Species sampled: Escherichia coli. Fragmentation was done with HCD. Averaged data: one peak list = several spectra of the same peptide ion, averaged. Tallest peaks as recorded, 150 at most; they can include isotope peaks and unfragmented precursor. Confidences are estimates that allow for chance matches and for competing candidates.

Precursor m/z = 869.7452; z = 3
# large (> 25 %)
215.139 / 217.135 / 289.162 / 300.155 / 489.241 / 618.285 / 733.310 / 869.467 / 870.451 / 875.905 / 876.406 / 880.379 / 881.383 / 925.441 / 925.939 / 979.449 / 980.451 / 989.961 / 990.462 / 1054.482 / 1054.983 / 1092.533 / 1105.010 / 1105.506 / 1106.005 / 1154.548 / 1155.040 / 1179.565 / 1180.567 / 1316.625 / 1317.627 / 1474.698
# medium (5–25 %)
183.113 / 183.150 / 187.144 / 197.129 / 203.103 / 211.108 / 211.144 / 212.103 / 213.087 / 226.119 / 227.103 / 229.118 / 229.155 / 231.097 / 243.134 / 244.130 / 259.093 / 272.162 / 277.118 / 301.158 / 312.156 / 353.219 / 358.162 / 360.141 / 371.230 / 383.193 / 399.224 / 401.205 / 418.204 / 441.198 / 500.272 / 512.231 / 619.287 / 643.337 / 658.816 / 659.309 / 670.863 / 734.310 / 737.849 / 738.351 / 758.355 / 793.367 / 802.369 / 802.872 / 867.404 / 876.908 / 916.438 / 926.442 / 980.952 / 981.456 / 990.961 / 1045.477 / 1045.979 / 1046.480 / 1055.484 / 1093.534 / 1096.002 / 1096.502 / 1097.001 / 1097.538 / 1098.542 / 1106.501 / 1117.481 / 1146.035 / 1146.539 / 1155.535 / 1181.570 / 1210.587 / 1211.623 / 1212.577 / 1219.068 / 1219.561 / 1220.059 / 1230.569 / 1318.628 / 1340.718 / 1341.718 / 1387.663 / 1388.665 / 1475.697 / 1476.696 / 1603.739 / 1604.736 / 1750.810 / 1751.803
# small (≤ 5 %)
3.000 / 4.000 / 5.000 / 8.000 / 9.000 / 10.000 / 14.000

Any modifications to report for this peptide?
None to report.

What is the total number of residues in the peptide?
A total of 23 residues.

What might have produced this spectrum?
GLEVTEEVFESAHSIVFDEAENR
Confidence in the match: almost certain, 99%

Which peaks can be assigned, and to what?
b3 300.155 | y19²⁺ isotope 1105.506 | y19²⁺ 1105.010 | y10 1179.565 | y8 979.449 | y7 880.379 | y11 1316.625 | y19²⁺ 2nd isotope 1106.005 | y5 618.285 | y10 isotope 1180.567 | y20²⁺ isotope 1155.040 | y15²⁺ 875.905 | y15²⁺ isotope 876.406 | y20²⁺ 1154.548 | y11 isotope 1317.627 | y9 1092.533 | y18²⁺ isotope 1054.983 | y13 1474.698 | y8 isotope 980.451 | internal LE-CO 215.139 | y4 489.241 | y17²⁺ isotope 990.462 | y18²⁺ 1054.482 | y17²⁺ 989.961 | y6 733.310 | y16²⁺ 925.441 | y16²⁺ isotope 925.939 | y2 289.162 | y7 isotope 881.383 | y13 isotope 1475.697 | internal TEE 360.141 | y12 1387.663 | y20²⁺ 2nd isotope 1155.535 | y15 1750.810 | y14 1603.739 | y8 2nd isotope 981.456 | internal TE 231.097 | y9 isotope 1093.534 | y18²⁺ 2nd isotope 1055.484 | y19²⁺ 3rd isotope 1106.501 | y21²⁺ isotope 1219.561 | y15 isotope 1751.803 | y17²⁺ 2nd isotope 990.961 | internal EV 229.118 | y19-H2O²⁺ isotope 1096.502 | y15²⁺ 2nd isotope 876.908 | y14 isotope 1604.736 | y11²⁺ 658.816 | b4 399.224 | y12 isotope 1388.665 | y21²⁺ 1219.068 | y14²⁺ 802.369 | y11²⁺ isotope 659.309 | y5 isotope 619.287 | y16²⁺ 2nd isotope 926.442 | y10 2nd isotope 1181.570 | y18-H2O²⁺ 1045.477 | y18-H2O²⁺ isotope 1045.979 | b3 isotope 301.158 | y19-H2O²⁺ 1096.002 | y11 2nd isotope 1318.628 | y13²⁺ 737.849 | a4 371.230 | y13 2nd isotope 1476.696 | internal LE 243.134 | internal EE 259.093 | y14²⁺ isotope 802.872 | y19-H2O²⁺ 2nd isotope 1097.001 | b5 500.272 | y13²⁺ isotope 738.351 | y21²⁺ 2nd isotope 1220.059 | internal TE-H2O 213.087 | a3 272.162 | b7 758.355 | y6 isotope 734.310 | internal TE-CO 203.103 | y14-H2O²⁺ 793.367 | y18-H2O²⁺ 2nd isotope 1046.480 | y20-NH3²⁺ 1146.035 | internal EEV 358.162 | internal FE 277.118 | y3 418.204 | internal EV-H2O 211.108 | y20-NH3²⁺ isotope 1146.539 | y16-H2O²⁺ 916.438